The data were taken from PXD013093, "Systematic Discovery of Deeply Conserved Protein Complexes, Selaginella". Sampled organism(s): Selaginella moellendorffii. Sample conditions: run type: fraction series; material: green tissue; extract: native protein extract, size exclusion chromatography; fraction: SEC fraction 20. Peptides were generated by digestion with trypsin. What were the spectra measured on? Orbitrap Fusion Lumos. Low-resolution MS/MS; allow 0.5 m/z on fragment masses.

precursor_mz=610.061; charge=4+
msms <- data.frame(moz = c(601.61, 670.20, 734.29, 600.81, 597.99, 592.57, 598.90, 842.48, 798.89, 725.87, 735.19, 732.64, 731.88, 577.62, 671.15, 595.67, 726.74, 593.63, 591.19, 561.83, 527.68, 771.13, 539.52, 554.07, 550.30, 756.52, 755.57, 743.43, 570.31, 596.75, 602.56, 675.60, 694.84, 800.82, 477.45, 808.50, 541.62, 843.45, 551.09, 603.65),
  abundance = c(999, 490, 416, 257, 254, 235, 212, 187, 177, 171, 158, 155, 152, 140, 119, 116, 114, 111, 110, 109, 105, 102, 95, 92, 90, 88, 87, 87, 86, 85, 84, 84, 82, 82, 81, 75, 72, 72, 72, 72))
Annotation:
| m/z | ion |
|---|---|
| 577.62 | y11(2+) |
| 670.20 | y13(2+) |
| 734.29 | y14(2+) |
| 550.30 | b10(2+) |
Best candidate: DKLGPDESEQGQVTIGETIVHGK, probability 99%
Modifications: none
Chemical formula: C103H169N29O39
Calculated monoisotopic mass: 2436.2132 Da
Intensity explained: 18%
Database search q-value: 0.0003
Precursor neutral mass: 2436.215 Da